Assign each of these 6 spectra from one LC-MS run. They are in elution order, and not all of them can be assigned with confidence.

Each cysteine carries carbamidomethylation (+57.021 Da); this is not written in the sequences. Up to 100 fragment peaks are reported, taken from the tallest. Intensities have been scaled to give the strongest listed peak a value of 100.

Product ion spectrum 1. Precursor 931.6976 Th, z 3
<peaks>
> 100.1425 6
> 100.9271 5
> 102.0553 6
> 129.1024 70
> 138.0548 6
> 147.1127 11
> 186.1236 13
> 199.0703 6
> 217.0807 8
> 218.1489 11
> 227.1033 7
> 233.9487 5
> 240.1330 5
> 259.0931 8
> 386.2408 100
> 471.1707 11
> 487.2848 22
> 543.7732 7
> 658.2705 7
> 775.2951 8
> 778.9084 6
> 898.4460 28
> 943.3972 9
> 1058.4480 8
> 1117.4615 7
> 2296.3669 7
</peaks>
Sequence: AGKPEEDSESSSEESSDS[Phospho]EEETPAAK via the M+1 peak
Estimated probability: 35%
Alternative assignments: AGKPEEDSESSS[Phospho]EESSDSEEETPAAK via the M+1 peak (confidence 15%); AGKPEEDSESSSEESS[Phospho]DSEEETPAAK via the M+1 peak (confidence 15%); AGKPEEDSESSSEES[Phospho]SDSEEETPAAK via the M+1 peak (confidence 10%)
The peaks do not settle the modification site.
Observed mass: 2792.071 Da (M+1 peak)
Peak labels (top candidate):
386.2408 y4
129.1024 y1-H2O
487.2848 y5
186.1236 int. GK
147.1127 y1
218.1489 y2
471.1707 int. PEED
943.3972 b9
217.0807 int. SE
259.0931 int. EE
1058.4480 y10-H3PO4
658.2705 b13-H2O++
1117.4615 b11
227.1033 int. PE
199.0703 int. SE-H2O
102.0553 imm(E)
240.1330 b3-NH3

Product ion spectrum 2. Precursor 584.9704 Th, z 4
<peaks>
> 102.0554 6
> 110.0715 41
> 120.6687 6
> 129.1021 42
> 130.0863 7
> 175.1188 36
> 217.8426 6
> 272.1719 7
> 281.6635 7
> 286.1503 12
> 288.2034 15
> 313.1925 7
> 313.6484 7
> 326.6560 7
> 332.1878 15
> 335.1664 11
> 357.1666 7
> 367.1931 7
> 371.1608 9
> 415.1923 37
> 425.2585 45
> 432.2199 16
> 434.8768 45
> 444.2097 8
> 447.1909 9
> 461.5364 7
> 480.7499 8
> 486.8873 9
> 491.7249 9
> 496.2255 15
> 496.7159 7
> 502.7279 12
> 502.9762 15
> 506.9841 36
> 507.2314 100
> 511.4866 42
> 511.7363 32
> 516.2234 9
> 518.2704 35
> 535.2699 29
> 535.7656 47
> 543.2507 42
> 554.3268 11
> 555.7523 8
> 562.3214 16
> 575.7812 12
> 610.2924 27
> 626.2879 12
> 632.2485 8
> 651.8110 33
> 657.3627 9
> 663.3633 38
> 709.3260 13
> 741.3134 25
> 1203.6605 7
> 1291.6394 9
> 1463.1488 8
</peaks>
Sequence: REEQT[Phospho]DT[Phospho]S[Phospho]DGESVTHHIR
Estimated probability: 98%
Calculated monoisotopic mass: 2335.8509 Da
Mass error: +0.7 ppm
Observed mass: 2335.852 Da
Order taken from the database: R1-E2, T5-S8, G10-V13
Peak labels:
425.2585 y3
543.2507 b4
110.0715 imm(H)
663.3633 y5
415.1923 b3
175.1188 y1
518.2704 y9++
610.2924 y11-H3PO4++
741.3134 b6-H3PO4
562.3214 y4
332.1878 y5++
288.2034 y2
575.7812 y10++
626.2879 b5-H3PO4
286.1503 b2
371.1608 b6-H3PO4++
480.7499 y8-H2O++
281.6635 y4++
313.6484 b5-H3PO4++
102.0554 imm(E)

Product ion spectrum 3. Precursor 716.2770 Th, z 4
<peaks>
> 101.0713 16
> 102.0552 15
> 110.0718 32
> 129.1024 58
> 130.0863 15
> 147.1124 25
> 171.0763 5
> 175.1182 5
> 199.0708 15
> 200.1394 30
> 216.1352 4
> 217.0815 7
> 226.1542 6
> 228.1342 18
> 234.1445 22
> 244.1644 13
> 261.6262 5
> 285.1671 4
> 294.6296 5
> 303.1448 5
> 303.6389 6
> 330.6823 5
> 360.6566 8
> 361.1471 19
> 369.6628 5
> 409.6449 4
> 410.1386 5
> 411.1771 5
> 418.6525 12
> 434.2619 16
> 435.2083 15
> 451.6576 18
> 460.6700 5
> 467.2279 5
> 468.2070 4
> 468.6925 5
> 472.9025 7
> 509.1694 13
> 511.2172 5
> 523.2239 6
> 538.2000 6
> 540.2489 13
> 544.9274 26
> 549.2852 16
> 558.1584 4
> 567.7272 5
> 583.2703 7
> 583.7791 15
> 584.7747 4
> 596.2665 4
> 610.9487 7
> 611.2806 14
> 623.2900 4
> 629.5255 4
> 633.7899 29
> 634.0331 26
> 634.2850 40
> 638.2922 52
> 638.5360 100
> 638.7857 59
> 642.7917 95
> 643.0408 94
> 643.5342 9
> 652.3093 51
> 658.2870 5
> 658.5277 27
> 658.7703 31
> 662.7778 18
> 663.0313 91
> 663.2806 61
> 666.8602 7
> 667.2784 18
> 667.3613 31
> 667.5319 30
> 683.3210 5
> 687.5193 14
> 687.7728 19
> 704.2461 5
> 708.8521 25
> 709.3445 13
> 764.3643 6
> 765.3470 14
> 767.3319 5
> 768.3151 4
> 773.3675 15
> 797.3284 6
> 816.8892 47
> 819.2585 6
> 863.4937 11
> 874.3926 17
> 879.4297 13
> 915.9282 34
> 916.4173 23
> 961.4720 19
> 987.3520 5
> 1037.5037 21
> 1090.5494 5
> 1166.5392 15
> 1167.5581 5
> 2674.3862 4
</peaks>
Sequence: QRGS[Phospho]ET[Phospho]DT[Phospho]DSEIHESASDKDSLSK
Estimated probability: 90%
Calculated monoisotopic mass: 2861.0679 Da
Mass error: +3.8 ppm
Observed mass: 2861.079 Da
Order taken from the database: Q1-R2, G3-T8, S15-A16, S17-K19, S21-L22
Peak labels:
129.1024 y1-H2O
652.3093 y12++
816.8892 y15++
915.9282 y17-H3PO4++
110.0718 imm(H)
544.9274 y15+++
708.8521 y13++
147.1124 y1
234.1445 y2
1037.5037 y10
874.3926 y16++
434.2619 y4
101.0713 a1
549.2852 y5
1166.5392 y11
435.2083 y12+++
130.0863 y1-NH3
102.0552 imm(E)
583.7791 y11++
773.3675 y14++
879.4297 y8
540.2489 b5-H3PO4
418.6525 b7-H3PO4++
583.2703 y16+++
472.9025 y13+++
764.3643 y14-H2O++
467.2279 y9-NH3++
330.6823 y6-NH3++
285.1671 b2
216.1352 y2-H2O

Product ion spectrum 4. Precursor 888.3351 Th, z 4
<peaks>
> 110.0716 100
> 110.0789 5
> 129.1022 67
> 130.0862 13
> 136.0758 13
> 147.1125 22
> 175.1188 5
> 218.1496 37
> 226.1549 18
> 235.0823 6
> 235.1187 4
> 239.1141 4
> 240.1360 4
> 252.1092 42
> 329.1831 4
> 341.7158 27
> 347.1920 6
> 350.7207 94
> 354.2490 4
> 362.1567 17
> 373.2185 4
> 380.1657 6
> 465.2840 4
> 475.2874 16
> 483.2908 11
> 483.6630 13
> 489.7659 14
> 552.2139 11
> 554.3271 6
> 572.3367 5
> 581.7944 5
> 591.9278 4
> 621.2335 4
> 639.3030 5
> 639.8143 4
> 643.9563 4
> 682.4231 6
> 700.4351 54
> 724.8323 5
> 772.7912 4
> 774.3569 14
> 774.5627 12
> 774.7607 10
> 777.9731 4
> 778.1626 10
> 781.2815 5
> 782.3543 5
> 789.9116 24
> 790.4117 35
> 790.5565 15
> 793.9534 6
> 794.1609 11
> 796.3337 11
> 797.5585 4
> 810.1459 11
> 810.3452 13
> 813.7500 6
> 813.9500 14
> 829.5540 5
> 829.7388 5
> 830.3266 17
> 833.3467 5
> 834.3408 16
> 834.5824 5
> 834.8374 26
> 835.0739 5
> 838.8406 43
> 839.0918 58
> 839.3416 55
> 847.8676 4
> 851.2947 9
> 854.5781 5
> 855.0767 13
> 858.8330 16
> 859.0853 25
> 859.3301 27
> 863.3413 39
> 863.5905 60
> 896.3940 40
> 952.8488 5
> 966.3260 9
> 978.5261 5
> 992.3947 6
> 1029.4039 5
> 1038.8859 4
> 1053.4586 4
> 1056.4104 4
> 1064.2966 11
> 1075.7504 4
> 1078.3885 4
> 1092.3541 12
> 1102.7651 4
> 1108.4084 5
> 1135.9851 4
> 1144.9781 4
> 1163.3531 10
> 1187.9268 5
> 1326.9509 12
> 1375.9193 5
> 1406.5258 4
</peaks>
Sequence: HNQGDS[Phospho]DDDVEETHPMDGNDS[Phospho]DYDPKKEAK via the M+2 peak
Estimated probability: 99%
Calculated monoisotopic mass: 3547.3032 Da
Observed mass: 3549.311 Da (M+2 peak)
Order taken from the database: H1-N2, G4-D5, S6-D9, E11-D22, Y23-D24, P25-K26
Peak labels:
110.0716 imm(H)
350.7207 y6++
129.1022 y1-H2O
863.5905 parent-H3PO4++++ isotope
700.4351 y6
252.1092 b2
896.3940 y16-H3PO4++
863.3413 parent-H3PO4++++
218.1496 y2
341.7158 y6-H2O++
147.1125 y1
226.1549 int. PK
362.1567 b3-H2O
475.2874 y4
489.7659 y8++
130.0862 y1-NH3
483.6630 b9-H3PO4++
136.0758 imm(Y)
1064.2966 b9
483.2908 int. PKKE
552.2139 b5
1163.3531 b10
851.2947 b8-H3PO4
966.3260 b9-H3PO4
682.4231 y6-H2O
235.0823 b2-NH3
380.1657 b3
554.3271 int. PKKEA
347.1920 y3
724.8323 y13-H3PO4++
782.3543 y14-H3PO4++
952.8488 b17-H3PO4++
978.5261 y8
581.7944 y10-H3PO4++
639.3030 y11-H3PO4++
354.2490 int. PKK
847.8676 y15-H3PO4++
235.1187 int. HP
239.1141 int. TH
329.1831 y3-H2O
621.2335 b6-H3PO4

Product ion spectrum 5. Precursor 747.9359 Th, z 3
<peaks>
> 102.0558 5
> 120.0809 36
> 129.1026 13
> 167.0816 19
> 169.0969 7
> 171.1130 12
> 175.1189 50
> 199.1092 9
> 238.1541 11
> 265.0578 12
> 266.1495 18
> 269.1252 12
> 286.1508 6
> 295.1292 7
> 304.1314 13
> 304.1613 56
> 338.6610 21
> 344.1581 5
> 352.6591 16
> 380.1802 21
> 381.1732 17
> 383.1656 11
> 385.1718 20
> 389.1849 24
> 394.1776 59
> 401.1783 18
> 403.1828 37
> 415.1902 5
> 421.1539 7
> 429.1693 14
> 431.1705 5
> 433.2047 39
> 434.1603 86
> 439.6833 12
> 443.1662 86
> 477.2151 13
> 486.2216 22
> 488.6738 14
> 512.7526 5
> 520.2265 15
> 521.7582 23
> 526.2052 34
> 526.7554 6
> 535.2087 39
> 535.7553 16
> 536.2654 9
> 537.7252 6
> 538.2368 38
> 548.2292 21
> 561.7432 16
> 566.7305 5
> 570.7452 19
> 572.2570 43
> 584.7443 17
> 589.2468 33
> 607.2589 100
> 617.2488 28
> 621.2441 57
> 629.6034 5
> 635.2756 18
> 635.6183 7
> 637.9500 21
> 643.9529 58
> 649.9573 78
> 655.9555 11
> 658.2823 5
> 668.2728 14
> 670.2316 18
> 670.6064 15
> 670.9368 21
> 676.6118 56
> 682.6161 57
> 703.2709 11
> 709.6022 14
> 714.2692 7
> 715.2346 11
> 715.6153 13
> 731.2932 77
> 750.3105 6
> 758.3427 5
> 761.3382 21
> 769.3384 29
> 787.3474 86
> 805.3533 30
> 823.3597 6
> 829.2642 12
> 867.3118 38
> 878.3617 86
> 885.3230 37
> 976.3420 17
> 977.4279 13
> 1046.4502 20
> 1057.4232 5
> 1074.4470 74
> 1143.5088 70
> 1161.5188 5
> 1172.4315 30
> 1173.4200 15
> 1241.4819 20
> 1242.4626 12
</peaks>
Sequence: ERDHS[Phospho]PTPS[Phospho]VFNS[Phospho]DEER
Estimated probability: 95%
Calculated monoisotopic mass: 2240.7814 Da
Mass error: +2.0 ppm
Observed mass: 2240.786 Da
Order taken from the database: E1-R2, S5-T7, P8-V10
Peak labels:
607.2589 b5-H3PO4
878.3617 y7-H3PO4
443.1662 b7-H2O++
731.2932 y6-H3PO4
621.2441 y10-H3PO4++
304.1613 y2
175.1189 y1
535.2087 b9-H3PO4++
433.2047 y3
538.2368 b4
403.1828 b7-H3PO4++
885.3230 b7-H2O
120.0809 imm(F)
805.3533 b7-H3PO4
617.2488 y5-H3PO4
548.2292 y4
1241.4819 y10-H3PO4
401.1783 b3
670.2316 y10++
584.7443 b10-H3PO4++
976.3420 y7
352.6591 b6-H3PO4++
520.2265 b4-H2O
488.6738 y7++
977.4279 y8-H3PO4
304.1314 b5-H3PO4++
269.1252 b2-NH3
439.6833 y7-H3PO4++
171.1130 int. PT-CO
829.2642 y6
265.0578 int. S[Phospho]P
715.2346 y5
383.1656 b3-H2O
199.1092 int. PT
286.1508 b2
415.1902 y3-H2O
658.2823 b11-H3PO4++
102.0558 a1

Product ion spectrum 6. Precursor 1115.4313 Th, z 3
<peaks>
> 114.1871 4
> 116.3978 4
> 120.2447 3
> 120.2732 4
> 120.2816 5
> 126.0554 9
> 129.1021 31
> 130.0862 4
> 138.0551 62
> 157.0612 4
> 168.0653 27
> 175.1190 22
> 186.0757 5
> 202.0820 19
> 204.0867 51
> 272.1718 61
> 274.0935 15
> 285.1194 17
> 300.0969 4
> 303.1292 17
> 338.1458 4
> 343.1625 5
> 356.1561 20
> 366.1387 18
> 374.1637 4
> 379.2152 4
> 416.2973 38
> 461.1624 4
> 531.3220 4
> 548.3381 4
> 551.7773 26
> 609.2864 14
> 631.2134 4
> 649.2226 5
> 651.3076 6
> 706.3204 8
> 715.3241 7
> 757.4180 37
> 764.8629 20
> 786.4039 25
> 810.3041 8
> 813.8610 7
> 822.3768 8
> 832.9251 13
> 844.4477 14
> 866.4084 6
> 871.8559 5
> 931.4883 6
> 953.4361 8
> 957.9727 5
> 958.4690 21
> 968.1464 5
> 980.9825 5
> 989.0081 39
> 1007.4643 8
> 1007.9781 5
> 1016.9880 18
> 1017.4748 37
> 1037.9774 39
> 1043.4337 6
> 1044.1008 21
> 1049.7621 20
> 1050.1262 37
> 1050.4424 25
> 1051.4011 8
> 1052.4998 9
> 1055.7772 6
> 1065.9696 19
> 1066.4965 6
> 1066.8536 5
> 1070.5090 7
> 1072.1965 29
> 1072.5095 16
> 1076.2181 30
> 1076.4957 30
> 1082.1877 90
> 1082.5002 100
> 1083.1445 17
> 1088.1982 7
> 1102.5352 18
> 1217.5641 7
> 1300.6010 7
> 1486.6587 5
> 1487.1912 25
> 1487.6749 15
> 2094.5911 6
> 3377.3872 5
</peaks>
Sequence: SNTACDGDKES[Phospho]EVEDVET[Phospho]DSGNSPEDLRK via the M+1 peak
Estimated probability: 99%
Calculated monoisotopic mass: 3342.2756 Da
Observed mass: 3343.272 Da (M+1 peak)
Order taken from the database: S1-N2, C5-D6, G7-D15, V16-T18, S20-N22, P24-E25, L27-K29
Peak labels:
416.2973 y3
757.4180 y6
129.1021 y1-H2O
551.7773 y10++
356.1561 b4-H2O
764.8629 y14-H3PO4++
202.0820 b2
1102.5352 y10
303.1292 b3
285.1194 b3-H2O
844.4477 y7
609.2864 y11++
810.3041 b15-H3PO4++
822.3768 y15-H3PO4++
1217.5641 y11
813.8610 y14++
715.3241 y13-H3PO4++
1300.6010 y12-H3PO4
649.2226 b6
130.0862 y1-NH3
531.3220 y4
631.2134 b6-H2O
374.1637 b4
379.2152 y6++

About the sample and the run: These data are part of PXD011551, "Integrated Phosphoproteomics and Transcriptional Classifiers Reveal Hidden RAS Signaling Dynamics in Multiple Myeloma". Source organism: Homo sapiens. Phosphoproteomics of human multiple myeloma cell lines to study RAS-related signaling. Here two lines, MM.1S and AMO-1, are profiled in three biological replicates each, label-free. The digestion used trypsin. Instrument used: Q Exactive Plus. Fragmentation used: HCD.